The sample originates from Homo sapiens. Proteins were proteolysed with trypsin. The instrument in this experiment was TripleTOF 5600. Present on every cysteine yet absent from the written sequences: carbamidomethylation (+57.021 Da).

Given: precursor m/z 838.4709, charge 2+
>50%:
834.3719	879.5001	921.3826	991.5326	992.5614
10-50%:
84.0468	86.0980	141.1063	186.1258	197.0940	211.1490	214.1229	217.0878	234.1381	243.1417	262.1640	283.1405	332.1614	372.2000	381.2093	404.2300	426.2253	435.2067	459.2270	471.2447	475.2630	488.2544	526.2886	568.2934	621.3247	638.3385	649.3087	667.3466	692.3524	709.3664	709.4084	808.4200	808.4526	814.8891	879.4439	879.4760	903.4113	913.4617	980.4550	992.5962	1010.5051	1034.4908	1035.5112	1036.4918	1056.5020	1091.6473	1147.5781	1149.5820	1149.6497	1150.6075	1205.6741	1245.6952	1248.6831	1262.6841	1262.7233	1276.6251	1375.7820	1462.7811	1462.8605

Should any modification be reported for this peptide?
No.

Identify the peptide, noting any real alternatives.
NVSLGNVLAVAYATQR
Confidence: 99%

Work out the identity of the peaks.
[(86.0980, "imm. L/I"), (186.1258, "a2"), (197.0940, "b2-NH3"), (214.1229, "b2"), (283.1405, "b3-H2O"), (404.2300, "y3"), (475.2630, "y4"), (638.3385, "y5"), (667.3466, "b7-NH3"), (692.3524, "y6-NH3"), (709.3664, "y6"), (808.4200, "y7"), (879.4760, "y8"), (992.5614, "y9"), (1091.6473, "y10"), (1205.6741, "y11"), (1262.6841, "y12"), (1375.7820, "y13")]